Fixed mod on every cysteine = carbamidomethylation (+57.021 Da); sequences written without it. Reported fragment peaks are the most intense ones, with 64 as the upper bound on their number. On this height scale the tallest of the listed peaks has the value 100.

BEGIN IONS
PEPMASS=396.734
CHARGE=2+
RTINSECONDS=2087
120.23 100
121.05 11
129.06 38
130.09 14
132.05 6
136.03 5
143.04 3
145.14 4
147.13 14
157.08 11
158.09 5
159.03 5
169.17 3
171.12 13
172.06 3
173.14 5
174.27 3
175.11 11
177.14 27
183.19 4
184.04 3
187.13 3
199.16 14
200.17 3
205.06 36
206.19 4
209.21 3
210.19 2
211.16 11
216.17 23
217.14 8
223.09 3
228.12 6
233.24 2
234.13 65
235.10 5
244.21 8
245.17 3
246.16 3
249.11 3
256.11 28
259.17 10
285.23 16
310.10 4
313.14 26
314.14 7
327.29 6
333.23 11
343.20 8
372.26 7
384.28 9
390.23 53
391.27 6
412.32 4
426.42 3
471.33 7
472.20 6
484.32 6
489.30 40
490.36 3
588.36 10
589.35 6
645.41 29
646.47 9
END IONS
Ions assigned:
129.06 y1-H2O
147.13 y1
177.14 a2
187.13 b2-H2O
205.06 b2
216.17 y2-H2O
234.13 y2
333.23 y3
372.26 y4-H2O
390.23 y4
391.27 y4 13C
471.33 y5-H2O
489.30 y5
490.36 y5 13C
588.36 y6
645.41 y7
646.47 y7 13C
Match: FGVVGVSK (prob. 99%)
Modified residues: none
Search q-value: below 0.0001
Source protein: D-threitol dehydrogenase (dthD, A0QYC2)
Location: 171-178
Protein's organism: Mycolicibacterium smegmatis
Measured neutral mass: 791.453 Da

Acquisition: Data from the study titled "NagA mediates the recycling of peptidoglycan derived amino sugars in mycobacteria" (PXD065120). Material from Mycolicibacterium smegmatis was analysed. Recorded for this sample: material: whole cells; medium: Middlebrook 7H9; time: mid-exponential phase (OD600 0.8); genotype: wild type. Proteolysis was carried out with trypsin. Mass spectrometer used: Orbitrap Fusion. Low-resolution MS/MS; allow 0.5 m/z on fragment masses.